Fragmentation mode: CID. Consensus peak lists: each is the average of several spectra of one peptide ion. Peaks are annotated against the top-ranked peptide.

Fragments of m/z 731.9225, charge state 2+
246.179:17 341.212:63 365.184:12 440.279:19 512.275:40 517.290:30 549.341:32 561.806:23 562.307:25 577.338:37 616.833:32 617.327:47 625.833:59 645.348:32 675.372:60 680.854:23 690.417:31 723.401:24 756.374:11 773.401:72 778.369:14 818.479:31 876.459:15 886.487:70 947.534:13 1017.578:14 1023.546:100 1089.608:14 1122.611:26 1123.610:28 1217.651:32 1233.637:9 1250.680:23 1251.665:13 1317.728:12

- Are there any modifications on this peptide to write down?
  None to report.

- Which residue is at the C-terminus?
  K = lysine.

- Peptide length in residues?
  13 residues in total.

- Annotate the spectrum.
  y2 = 246.179 | y5 = 517.290 | y6 = 645.348 | y7 = 773.401 | y8 = 886.487 | y9 = 1023.546 | y9^2 = 512.275 | y10 = 1122.611 | y10^2 = 561.806 | y11 = 1250.680 | y11^2 = 625.833 | y12^2 = 675.372 | b3 = 341.212 | b4 = 440.279 | b5 = 577.338 | b6 = 690.417 | b7 = 818.479 | b9 = 1017.578 | b11 = 1217.651 | y7-NH3 = 756.374 | y11-NH3 = 1233.637 | y11-H2O^2 = 616.833 | y11-NH3^2 = 617.327 | a5 = 549.341 | parent-NH3^2 = 723.401 | int(QVH) = 365.184 | y10^2 M+1 = 562.307 | y10 M+1 = 1123.610 | y11 M+1 = 1251.665

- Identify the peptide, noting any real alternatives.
  IVQVHLQQAAEVK (99%)